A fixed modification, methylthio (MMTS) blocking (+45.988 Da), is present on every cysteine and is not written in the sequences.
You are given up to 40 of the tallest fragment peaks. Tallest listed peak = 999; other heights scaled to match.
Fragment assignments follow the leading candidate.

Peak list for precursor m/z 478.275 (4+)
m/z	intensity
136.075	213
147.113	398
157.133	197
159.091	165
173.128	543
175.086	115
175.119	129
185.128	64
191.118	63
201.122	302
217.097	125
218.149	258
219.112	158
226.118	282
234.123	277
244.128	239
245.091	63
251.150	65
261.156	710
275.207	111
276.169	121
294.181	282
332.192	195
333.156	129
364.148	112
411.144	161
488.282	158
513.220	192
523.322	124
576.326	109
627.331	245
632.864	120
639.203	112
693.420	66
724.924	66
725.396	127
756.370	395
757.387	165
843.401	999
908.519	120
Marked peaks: 147.113 [y1 +K], 275.207 [y2 +K], 523.322 [y4 +TF], 693.420 [y6 +GL], 908.519 [y8 +NT], 576.326 [y10++ +DK], 632.864 [y11++ +I], 724.924 [y13++ +AI], 245.091 [b2-NH3], 234.123 [a2]
Possible identities:
* NFSLAIIDKNTGLTFKK (0.99)
Mods: none | Formula: C88H144N22O25 | Theoretical neutral mass: 1909.0673 Da | Bonds covered: 8 of 16 | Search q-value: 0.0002 | Measured neutral mass: 1909.071 Da

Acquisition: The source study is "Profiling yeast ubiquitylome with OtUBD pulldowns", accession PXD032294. Species of origin: Saccharomyces cerevisiae. Enzymatic digestion was performed using trypsin. The mass spectrometer was Q Exactive.